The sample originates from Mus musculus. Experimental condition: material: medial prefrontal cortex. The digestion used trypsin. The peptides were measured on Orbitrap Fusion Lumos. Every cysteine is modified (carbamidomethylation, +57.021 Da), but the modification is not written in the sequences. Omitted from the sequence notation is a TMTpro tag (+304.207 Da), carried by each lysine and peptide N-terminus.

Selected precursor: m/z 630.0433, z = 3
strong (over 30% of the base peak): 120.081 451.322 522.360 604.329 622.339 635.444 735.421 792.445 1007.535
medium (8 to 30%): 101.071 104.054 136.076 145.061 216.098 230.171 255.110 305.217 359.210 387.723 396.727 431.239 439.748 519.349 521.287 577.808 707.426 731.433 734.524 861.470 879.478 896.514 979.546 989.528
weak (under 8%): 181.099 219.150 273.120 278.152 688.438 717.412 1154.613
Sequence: SETLGSQFVLAK (confidence 0.99)
Mods: only the fixed ones
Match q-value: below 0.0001
Protein: Reticulon-3 (Rtn3, Q9ES97)
Position in protein: 106-117
Organism: Mus musculus
Neutral mass: 1887.108 Da
Stretches of unproven order: S1-E2
Interpreted peaks: b3 622.339 | y2 522.360 | imm F 120.081 | y3 635.444 | y1 451.322 | b4 735.421 | b5 792.445 | b7 1007.535 | b3-H2O 604.329 | b6 879.478 | b6-H2O 861.470 | b2 521.287 | imm Q 101.071 | b7-H2O 989.528 | internal-SQ 216.098 | internal-GS 145.061 | a7 979.546 | internal-GSQ-H2O 255.110 | cleaved tag 305.217 | a4 707.426 | b4-H2O 717.412 | b8 1154.613 | internal-GSQ 273.120